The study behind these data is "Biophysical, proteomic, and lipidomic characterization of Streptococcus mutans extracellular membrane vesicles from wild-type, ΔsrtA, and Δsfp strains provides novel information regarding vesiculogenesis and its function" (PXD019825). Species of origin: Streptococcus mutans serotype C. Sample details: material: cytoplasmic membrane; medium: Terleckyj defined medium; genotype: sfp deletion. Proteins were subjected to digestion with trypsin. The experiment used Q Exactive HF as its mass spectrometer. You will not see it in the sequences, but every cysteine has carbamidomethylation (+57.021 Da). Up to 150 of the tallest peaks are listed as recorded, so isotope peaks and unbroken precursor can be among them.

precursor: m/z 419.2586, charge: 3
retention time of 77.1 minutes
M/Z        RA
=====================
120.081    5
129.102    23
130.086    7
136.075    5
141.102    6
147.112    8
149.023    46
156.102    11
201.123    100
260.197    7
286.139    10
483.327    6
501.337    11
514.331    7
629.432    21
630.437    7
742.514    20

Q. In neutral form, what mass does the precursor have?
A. 1254.754 Da = 3 × (m/z − 1.00728).

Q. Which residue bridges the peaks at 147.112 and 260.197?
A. Observed 113.085, residue mass 113.084, matched to leucine or isoleucine (L/I).

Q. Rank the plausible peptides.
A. DIDGIIKLQIK (confidence 99%)

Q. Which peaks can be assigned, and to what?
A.
147.11,y1
260.20,y2
501.34,y4
629.43,y5
742.51,y6
514.33,y9++
129.10,y1-H2O
130.09,y1-NH3
483.33,y4-H2O
201.12,a2
286.14,int IDG
630.44,y5 isotope